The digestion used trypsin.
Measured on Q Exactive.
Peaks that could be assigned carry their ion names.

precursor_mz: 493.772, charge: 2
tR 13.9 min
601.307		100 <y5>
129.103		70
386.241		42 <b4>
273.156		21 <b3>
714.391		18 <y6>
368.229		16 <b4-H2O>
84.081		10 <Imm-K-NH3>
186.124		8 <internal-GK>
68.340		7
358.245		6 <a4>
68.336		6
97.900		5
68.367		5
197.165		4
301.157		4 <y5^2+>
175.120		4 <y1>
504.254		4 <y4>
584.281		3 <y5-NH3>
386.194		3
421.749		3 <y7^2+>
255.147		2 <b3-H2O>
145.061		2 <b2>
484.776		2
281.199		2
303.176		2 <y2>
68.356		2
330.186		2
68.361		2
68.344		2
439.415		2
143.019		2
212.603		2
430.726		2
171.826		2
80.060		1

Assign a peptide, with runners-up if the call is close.
SGKLPSNQR
ID confidence: confident, 99%
Next best: none found